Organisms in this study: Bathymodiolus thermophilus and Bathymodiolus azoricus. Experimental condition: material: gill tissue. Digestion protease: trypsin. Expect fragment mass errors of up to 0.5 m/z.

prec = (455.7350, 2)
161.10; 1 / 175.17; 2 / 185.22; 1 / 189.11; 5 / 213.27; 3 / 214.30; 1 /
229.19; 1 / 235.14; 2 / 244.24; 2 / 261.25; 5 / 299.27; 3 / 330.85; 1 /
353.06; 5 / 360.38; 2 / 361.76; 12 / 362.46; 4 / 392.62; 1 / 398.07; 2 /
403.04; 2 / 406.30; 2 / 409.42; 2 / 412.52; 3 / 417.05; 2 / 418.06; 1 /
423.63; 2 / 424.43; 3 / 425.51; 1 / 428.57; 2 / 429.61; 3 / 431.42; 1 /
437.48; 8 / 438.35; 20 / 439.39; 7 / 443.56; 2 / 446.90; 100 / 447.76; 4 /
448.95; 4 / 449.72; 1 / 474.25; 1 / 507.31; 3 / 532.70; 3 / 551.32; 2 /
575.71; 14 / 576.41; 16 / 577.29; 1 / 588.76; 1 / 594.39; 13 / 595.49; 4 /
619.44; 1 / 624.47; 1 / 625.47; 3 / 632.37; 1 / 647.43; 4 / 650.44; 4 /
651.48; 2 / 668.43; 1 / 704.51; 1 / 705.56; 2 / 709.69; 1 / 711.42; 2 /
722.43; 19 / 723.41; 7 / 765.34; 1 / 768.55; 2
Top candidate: STQSFVNK (99%)
Modified residues: none; Formula: C39H63N11O14; Explained intensity: 58%; Precursor neutral mass: 909.455 Da
Assignments: 261.25 y2, 507.31 y4, 594.39 y5, 722.43 y6, 361.76 y6++, 189.11 b2, 650.44 b6, 576.41 y5-H2O, 299.27 b3-H2O, 446.90 p-H2O++, 577.29 y5-H2O M+1, 595.49 y5 M+1, 651.48 b6 M+1, 723.41 y6 M+1